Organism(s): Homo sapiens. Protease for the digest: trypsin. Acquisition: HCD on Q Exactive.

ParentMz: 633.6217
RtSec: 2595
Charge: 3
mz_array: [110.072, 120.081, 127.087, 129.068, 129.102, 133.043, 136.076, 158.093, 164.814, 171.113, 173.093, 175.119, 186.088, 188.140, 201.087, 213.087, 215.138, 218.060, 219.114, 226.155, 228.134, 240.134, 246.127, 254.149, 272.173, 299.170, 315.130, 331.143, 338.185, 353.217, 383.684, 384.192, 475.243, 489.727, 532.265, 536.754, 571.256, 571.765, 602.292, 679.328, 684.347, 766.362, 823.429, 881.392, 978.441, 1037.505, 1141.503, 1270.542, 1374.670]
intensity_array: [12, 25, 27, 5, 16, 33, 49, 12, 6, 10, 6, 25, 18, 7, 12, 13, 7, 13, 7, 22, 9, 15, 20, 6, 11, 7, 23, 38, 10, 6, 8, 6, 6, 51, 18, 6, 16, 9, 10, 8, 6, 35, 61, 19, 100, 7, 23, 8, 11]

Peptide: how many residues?
Number of residues: 16.

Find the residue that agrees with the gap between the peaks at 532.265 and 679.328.
Subtraction gives 147.063, which matches the residue mass of phenylalanine (F) (147.068).

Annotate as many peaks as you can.
175.119 (y(1) +R), 338.185 (y(2) +Y), 475.243 (y(3) +H), 532.265 (y(4) +G), 679.328 (y(5) +F), 766.362 (y(6) +S), 383.684 (y(6)^2+), 881.392 (y(7) +D), 978.441 (y(8) +P), 489.727 (y(8)^2+), 1141.503 (y(9) +Y), 571.256 (y(9)^2+), 1270.542 (y(10) +E), 171.113 (b(2) +LG), 331.143 (b(3) +C[+57.0215]), 158.093 (y(1)-NH3), 173.093 (internal-AE-CO), 186.088 (internal-NA), 201.087 (internal-AE), 213.087 (internal-PD), 218.060 (internal-GC[+57.0215]), 228.134 (internal-IN), 299.170 (internal-INA), 315.130 (internal-NAE), 110.072 (H immonium), 120.081 (F immonium), 133.043 (C(cam) immonium), 136.076 (Y immonium)

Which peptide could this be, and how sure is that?
LGC[+57.0215]INAEYPDSFGHYR, secure

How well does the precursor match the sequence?
Expected m/z 633.6212; deviation +0.8 ppm.

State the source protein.
Alpha-1,6-mannosyl-glycoprotein 2-beta-N-acetylglucosaminyltransferase (MGAT2, Q10469), residues 208 to 223.